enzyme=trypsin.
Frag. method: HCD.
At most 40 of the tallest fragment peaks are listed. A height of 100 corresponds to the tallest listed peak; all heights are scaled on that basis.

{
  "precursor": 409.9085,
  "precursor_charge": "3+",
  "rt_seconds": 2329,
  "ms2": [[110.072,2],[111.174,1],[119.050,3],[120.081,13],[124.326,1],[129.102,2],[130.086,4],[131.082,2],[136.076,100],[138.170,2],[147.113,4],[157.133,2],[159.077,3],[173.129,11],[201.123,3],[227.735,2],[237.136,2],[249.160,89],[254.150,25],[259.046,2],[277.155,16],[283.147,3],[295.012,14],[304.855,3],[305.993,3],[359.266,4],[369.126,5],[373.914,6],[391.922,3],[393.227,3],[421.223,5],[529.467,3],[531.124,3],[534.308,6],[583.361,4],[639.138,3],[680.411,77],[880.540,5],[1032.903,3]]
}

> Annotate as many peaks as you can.
147.11 y1 +K, 359.27 y3 +VL, 583.36 y5 +SH, 680.41 y6 +P, 277.16 b2 +YL, 129.10 y1-H2O, 130.09 y1-NH3, 249.16 a2, 131.08 internal AS-CO, 159.08 internal AS, 173.13 internal SL-CO, 201.12 internal SL, 237.14 internal HV, 421.22 internal PSHV, 534.31 internal PSHVL, 110.07 H immonium, 136.08 Y immonium

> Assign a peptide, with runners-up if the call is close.
YLASLPSHVLK, probability 99%

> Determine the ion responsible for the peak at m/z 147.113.
It is y1 at m/z 147.113: the last residue (K), charge 1+.

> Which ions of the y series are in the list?
y1, y3, y5 and y6.

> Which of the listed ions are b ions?
b2.

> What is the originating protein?
Zinc finger CCHC domain-containing protein 14 (ZCCHC14, Q8WYQ9), residues 181 to 191.